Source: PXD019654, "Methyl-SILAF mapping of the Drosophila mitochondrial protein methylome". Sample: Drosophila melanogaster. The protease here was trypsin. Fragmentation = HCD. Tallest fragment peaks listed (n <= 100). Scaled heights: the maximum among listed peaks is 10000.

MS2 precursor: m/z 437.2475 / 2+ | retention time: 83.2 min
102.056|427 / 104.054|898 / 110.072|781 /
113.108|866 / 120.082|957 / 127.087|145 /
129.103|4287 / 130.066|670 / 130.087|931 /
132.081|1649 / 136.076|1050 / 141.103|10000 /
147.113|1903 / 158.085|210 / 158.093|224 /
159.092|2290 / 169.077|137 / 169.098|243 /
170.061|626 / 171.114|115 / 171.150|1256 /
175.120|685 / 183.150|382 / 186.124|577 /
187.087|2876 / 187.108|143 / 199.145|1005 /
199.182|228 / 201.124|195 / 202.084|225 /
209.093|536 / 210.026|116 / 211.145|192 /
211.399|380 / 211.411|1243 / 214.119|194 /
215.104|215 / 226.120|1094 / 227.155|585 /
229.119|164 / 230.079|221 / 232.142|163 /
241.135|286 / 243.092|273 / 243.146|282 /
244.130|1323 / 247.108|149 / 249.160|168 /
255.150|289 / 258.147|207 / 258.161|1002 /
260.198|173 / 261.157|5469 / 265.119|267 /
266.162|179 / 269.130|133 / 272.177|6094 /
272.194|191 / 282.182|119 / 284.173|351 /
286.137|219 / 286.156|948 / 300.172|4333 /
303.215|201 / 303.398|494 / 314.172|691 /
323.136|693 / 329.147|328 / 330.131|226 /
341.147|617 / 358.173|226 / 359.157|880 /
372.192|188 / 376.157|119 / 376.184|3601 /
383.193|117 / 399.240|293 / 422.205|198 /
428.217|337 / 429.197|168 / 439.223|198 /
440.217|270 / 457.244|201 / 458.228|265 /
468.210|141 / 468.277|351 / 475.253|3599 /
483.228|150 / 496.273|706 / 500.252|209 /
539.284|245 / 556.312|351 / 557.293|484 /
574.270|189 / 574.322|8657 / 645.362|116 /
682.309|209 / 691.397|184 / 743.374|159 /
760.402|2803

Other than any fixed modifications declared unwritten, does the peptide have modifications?
The answer is no.

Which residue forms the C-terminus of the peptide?
Lysine, symbol K.

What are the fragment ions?
y1-H2O: 129.103
y1-NH3: 130.087
y1: 147.113
imm W: 159.092
internal-VV-CO: 171.150
internal-VD-CO: 187.108
internal-VV: 199.145
internal-DN-CO: 202.084
internal-VD: 215.104
internal-DN: 230.079
y2-H2O: 243.146
y2-NH3: 244.130
internal-WV-CO: 258.161
y2: 261.157
a2: 272.177
internal-WV: 286.156
b2: 300.172
internal-VVD: 314.172
internal-VDN: 329.147
y3-H2O: 358.173
y3-NH3: 359.157
y6-NH3^2+: 372.192
y3: 376.184
b3: 399.240
internal-VVDN: 428.217
y4-H2O: 457.244
y4-NH3: 458.228
y4: 475.253
internal-WVVD: 500.252
y5-H2O: 556.312
y5-NH3: 557.293
y5: 574.322
y6-NH3: 743.374
y6: 760.402

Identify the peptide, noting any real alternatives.
LWVVDNK [confident]

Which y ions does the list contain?
y1, y2, y3, y4, y5 and y6.

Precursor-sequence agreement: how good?
The m/z calculates to 437.2451, so the error is +5.5 ppm.

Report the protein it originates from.
GM01519p (Pld3, Q9VIF2), residues 216 to 222.